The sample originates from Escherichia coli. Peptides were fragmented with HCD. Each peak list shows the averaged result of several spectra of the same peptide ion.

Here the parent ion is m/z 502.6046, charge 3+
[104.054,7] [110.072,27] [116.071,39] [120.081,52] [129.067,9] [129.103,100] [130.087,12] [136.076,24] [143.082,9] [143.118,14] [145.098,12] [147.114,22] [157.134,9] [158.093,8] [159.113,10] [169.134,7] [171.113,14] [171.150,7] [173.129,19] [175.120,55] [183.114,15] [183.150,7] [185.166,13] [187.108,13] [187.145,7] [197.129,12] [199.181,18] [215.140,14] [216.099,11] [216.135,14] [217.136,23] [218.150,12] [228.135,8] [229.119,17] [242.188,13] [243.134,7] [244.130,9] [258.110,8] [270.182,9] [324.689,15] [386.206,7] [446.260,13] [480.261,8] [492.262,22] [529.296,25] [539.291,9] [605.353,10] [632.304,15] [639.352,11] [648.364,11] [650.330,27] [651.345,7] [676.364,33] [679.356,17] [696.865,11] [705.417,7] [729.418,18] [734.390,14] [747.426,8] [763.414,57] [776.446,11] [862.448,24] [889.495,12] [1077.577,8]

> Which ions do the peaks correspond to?
Imm-M (104.054), y1-NH3 (158.093), y1 (175.120), b2 (229.119), y4 (492.262), y9 2+ (539.291), y11 2+ (639.352), y12 2+ (696.865), y6 (734.390), y7 (862.448), y9 (1077.577)

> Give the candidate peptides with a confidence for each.
LDSLSKQEISVMR
Est. probability: 99%

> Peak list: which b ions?
b2.

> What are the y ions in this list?
y1, y4, y6, y7, y9, y11 and y12.

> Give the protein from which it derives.
DNA-binding transcriptional activator EvgA (evgA, P0ACZ4), residues 141 to 153.

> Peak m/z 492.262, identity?
The ion at m/z 492.262 is y4, corresponding to the last 4 residues (SVMR), charge 1+.